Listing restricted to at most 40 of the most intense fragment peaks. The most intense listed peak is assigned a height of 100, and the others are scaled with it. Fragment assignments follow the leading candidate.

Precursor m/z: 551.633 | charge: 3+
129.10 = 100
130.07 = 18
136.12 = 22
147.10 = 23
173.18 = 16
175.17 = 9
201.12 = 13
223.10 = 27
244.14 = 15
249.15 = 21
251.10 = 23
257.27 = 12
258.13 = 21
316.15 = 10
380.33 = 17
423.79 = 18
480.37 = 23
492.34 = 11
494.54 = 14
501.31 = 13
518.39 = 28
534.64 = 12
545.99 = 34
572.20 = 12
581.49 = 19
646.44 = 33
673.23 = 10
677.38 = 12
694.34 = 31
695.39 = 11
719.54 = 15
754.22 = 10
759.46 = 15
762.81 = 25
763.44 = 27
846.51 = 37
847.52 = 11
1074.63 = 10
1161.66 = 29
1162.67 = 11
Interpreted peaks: 147.10 = y1 +K | 518.39 = y4 +NEQ | 646.44 = y5 +K | 759.46 = y6 +I | 380.33 = y6++ | 846.51 = y7 +S | 423.79 = y7++ | 480.37 = y8++ +I | 1074.63 = y9 +D | 1161.66 = y10 +S | 581.49 = y10++ | 719.54 = y12++ +YI | 762.81 = y13++ +S | 492.34 = b4 | 694.34 = b6 +SD | 129.10 = y1-H2O | 257.27 = y2-H2O | 258.13 = y2-NH3 | 501.31 = y4-NH3 | 677.38 = b6-NH3 | 754.22 = b13++ or y13-H2O++ | 545.99 = p-H2O+++ | 136.12 = imm Y | 695.39 = b6 13C | 847.52 = y7 13C | 1162.67 = y10 13C
First choice: KSYISDISIKNEQK
P(correct): 0.99
Other contenders: none close
PTMs: none | Formula: C72H121N19O25 | Monoisotopic mass: 1651.8781 Da | Matched intensity: 72% | Cleavages seen: 10 of 13 | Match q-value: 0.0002 | Measured neutral mass: 1651.877 Da

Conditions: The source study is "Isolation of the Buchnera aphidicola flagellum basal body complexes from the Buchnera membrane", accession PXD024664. The biological source of the sample is Buchnera aphidicola str. APS (Acyrthosiphon pisum). Tests a procedure to isolate flagellum basal body complexes from the membrane of the aphid endosymbiont Buchnera aphidicola. Samples were taken at five successive purification steps (lysate, pH 10, first spin, third spin, final pellet) and analysed by proteomics to follow the enrichment of flagellum-related proteins. Digestion: trypsin. Acquisition was done on Orbitrap Fusion. Fragment tolerance: 0.5 m/z.